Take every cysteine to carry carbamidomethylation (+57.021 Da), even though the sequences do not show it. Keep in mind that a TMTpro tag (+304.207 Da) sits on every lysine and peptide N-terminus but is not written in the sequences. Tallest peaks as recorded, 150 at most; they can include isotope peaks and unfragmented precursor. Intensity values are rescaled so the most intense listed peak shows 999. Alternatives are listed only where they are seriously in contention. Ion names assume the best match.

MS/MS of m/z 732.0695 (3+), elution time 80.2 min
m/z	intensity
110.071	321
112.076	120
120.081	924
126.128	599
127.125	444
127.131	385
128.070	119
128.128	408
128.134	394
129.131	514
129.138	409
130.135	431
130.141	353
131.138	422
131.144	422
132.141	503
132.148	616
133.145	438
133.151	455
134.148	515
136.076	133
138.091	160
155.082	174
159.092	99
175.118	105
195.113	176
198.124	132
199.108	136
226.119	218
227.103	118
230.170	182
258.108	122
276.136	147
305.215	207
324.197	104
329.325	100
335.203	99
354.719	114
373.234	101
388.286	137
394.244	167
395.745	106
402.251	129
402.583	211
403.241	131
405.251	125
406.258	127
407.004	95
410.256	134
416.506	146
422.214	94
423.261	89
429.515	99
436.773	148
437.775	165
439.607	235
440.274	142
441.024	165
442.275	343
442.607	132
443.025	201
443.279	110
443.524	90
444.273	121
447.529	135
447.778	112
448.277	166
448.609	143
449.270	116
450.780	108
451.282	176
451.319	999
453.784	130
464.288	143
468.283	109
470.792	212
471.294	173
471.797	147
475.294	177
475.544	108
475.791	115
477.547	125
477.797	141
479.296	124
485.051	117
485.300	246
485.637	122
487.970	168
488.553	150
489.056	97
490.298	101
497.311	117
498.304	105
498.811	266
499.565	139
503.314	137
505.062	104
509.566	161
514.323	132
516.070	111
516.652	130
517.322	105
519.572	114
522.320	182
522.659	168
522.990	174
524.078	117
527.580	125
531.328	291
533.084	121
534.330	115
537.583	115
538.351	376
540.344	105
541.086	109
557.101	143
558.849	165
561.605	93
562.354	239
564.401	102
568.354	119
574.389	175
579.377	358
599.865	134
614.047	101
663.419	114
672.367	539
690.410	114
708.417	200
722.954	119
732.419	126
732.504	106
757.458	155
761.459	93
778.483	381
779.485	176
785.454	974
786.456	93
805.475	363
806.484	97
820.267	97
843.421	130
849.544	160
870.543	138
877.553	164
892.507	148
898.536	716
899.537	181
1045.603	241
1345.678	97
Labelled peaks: immonium F 120.081, tag reporter 126.128, tag reporter 127.125, tag reporter 127.131, tag reporter 128.128, tag reporter 128.134, tag reporter 129.131, tag reporter 129.138, tag reporter 130.135, tag reporter 130.141, tag reporter 131.138, tag reporter 131.144, tag reporter 132.141, tag reporter 132.148, tag reporter 133.145, tag reporter 133.151, tag reporter 134.148, immonium Y 136.076, intact tag 305.215, y4++ 403.241, y1+ 451.319, b1+ 468.283, y2-NH3+ 562.354, y2+ 579.377, b3+ 672.367, y3-H2O+ 690.410, y3+ 708.417, a4+ 757.458, b4+ 785.454, b4+ 13C 786.456, y4+ 805.475, y4+ 13C 806.484, a5+ 870.543, y5+ 892.507, b5+ 898.536, b5+ 13C 899.537, b6+ 1045.603
Candidates:
1) YFGLLFQESPEQK	99%
Mods: only the fixed ones
Molecular formula: C91[13C]14H158N18[15N]4O28
Monoisotopic mass: 2193.1967 Da
Error: -4.6 ppm
Intensity explained: 47%
Backbone bonds with an ion: 10 of 12
Protein: Band 4.1-like protein 2 (EPB41L2, O43491)
Species: Homo sapiens
Order taken from the database: F2-G3, Q7-E8

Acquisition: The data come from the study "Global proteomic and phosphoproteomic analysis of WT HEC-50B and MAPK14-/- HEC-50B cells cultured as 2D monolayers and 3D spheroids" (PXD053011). Species of origin: Homo sapiens. The sample: strain: HEC-50B; material: cells; time: 12 days culture; extract: phosphopeptides (Fe-NTA enrichment); mixed conditions: wild type and MAPK14 knockout, 2D monolayer and 3D spheroid; fraction: 2. enzyme=trypsin. Mass spectrometer Orbitrap Exploris 480, fragmentation HCD.